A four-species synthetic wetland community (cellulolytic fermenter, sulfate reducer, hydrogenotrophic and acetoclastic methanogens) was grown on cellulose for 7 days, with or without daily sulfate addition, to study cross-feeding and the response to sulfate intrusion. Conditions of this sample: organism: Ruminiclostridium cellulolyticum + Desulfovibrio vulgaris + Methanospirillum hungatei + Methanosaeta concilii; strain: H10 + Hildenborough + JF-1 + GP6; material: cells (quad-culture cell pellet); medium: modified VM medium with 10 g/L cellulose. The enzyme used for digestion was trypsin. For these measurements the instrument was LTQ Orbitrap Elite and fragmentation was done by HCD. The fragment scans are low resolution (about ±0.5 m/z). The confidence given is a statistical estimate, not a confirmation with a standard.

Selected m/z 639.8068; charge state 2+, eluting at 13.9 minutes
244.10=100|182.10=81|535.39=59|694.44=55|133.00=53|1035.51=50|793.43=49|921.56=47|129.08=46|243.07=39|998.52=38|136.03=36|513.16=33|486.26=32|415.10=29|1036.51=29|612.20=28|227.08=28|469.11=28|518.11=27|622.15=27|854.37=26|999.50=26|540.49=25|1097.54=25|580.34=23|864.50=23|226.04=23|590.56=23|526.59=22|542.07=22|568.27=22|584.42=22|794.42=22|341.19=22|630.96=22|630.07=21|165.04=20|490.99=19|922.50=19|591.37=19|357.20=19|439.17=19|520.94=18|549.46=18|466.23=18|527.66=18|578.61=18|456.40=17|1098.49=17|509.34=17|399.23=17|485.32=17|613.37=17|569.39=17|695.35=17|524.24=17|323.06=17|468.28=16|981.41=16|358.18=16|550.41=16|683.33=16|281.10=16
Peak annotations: [(182.10, "y_1+ +Y"), (281.10, "y_2+ +V"), (466.23, "y_4+ +KG"), (580.34, "y_5+ +N"), (694.44, "y_6+ +N"), (793.43, "y_7+ +V"), (864.50, "y_8+ +A"), (921.56, "y_9+ +G"), (1035.51, "y_10+ +N"), (244.10, "b_2+ +DQ"), (358.18, "b_3+ +N"), (415.10, "b_4+ +G"), (486.26, "b_5+ +A"), (998.52, "b_10+"), (1097.54, "b_11+ +V"), (549.46, "b_11++"), (226.04, "b_2-H2O+"), (227.08, "b_2-NH3+"), (341.19, "b_3-NH3+"), (468.28, "b_5-H2O+"), (469.11, "b_5-NH3+"), (568.27, "b_6-NH3+"), (981.41, "b_10-NH3+"), (630.96, "precursor-H2O++"), (136.03, "immonium Y"), (695.35, "y_6+ isotope"), (794.42, "y_7+ isotope"), (922.50, "y_9+ isotope"), (999.50, "b_10+ isotope"), (1036.51, "y_10+ isotope"), (1098.49, "b_11+ isotope")]
Suggested sequence: DQNGAVNNKGVY (confidence 99%)
Modifications: none
Calculated mass: 1277.6000 Da
Error: -0.8 ppm
Backbone bonds with an ion: 9 of 11
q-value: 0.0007
Protein: peptidylprolyl isomerase (Ccel_3089, B8I055)
Position in protein: 256-267
Observed mass: 1277.599 Da
Peptide ends: one end was not made by the enzyme
Order not shown by the fragments: D1-Q2, K9-G10